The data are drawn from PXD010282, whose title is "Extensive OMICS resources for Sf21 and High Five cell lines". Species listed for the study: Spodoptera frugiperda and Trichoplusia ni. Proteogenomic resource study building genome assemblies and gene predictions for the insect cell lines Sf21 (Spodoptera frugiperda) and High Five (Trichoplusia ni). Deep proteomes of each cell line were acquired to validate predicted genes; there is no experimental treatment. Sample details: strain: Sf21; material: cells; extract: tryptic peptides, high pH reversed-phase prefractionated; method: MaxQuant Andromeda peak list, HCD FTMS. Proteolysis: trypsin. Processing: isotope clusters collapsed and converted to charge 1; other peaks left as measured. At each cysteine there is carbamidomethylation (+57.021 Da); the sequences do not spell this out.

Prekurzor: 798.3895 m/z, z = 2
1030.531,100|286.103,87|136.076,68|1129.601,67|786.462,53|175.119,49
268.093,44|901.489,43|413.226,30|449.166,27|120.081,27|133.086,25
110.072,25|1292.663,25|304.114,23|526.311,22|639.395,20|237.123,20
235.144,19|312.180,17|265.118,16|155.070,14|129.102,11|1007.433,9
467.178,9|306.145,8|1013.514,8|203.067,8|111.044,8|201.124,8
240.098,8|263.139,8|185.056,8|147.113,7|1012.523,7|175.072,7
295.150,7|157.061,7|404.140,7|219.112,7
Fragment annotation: 175.12 (y(1)), 312.18 (y(2)), 413.23 (y(3)), 526.31 (y(4)), 639.40 (y(5)), 786.46 (y(6)), 901.49 (y(7)), 1030.53 (y(8)), 1129.60 (y(9)), 1292.66 (y(10)), 203.07 (b(2)), 304.11 (b(3)), 467.18 (b(4)), 295.15 (y(2)-NH3), 1012.52 (y(8)-H2O), 1013.51 (y(8)-NH3), 185.06 (b(2)-H2O), 286.10 (b(3)-H2O), 449.17 (b(4)-H2O), 175.07 (a(2)), 235.14 (int. YV-CO), 237.12 (int. TY-CO), 263.14 (int. YV), 265.12 (int. TY), 110.07 (immonium H), 120.08 (immonium F), 136.08 (immonium Y)
Peptide: DSTYVEDFLLTHR (0.99)
Modified residues: none
Molecular formula: C71H106N18O24
Mass error: +1.1 ppm
Share of listed intensity explained: 83%
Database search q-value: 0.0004
Neutral mass: 1594.764 Da
Residues whose order the peaks leave open: D1-S2